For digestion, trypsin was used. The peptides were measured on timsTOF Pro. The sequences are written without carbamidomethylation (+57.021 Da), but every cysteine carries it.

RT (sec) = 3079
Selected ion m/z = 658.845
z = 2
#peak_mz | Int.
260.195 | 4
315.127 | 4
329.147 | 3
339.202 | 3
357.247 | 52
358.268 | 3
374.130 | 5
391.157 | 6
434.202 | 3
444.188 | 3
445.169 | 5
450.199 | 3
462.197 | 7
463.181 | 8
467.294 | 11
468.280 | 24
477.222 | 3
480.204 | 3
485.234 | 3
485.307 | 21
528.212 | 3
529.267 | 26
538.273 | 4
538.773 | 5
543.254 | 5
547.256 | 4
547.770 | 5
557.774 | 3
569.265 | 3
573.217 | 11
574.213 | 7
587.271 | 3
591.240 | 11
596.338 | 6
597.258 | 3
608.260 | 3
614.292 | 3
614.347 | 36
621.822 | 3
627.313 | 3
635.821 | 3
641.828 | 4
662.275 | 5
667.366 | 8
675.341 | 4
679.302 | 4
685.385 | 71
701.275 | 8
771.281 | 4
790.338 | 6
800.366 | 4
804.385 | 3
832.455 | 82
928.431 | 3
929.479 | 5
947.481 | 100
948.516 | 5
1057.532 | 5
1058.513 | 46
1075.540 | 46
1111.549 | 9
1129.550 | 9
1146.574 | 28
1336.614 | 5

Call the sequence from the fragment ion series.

Neutral precursor mass: 1315.675 Da, from m/z 658.845 at charge 2+.

y series from the C-terminal end, starting value H2O + H+ (19.018):
y2 260.195: +241.177 = a gap (could be K + L/I, in either order)
y3 357.247: +97.052 = P
y4 485.307: +128.060 = Q
y5 614.347: +129.040 = E
y6 685.385: +71.038 = A
y7 832.455: +147.070 = F
y8 947.481: +115.026 = D
y9 1075.540: +128.059 = Q
y10 1146.574: +71.034 = A
Subtracting the last y ion from MH+: 170.11 = a gap (could be A + V, or G + L/I, in either order)

Sequence with mass gaps: <170.11>AQDFAEQP<241.177>.

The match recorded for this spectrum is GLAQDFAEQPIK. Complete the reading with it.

170.11 = GL (calculated 170.106)
241.177 = IK (calculated 241.179)
Peptide mass: 1315.677 Da (calculated).

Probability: 99%
Ion assignments: 260.195 = y2, 315.127 = internal AQD, 329.147 = internal AEQ, 339.202 = internal QPI, 357.247 = y3, 391.157 = internal QDF, 462.197 = internal AQDF, 463.181 = internal DFAE, 467.294 = y4-H2O, 468.280 = y4-NH3, 485.234 = b5, 485.307 = y4, 529.267 = y9-H2O++, 538.273 = y9++, 538.773 = y9++ isotope, 596.338 = y5-H2O, 614.292 = b6-H2O, 614.347 = y5, 621.822 = y11-NH3++, 685.385 = y6, 832.455 = y7, 947.481 = y8, 1057.532 = y9-H2O, 1058.513 = y9-NH3, 1075.540 = y9, 1129.550 = y10-NH3, 1146.574 = y10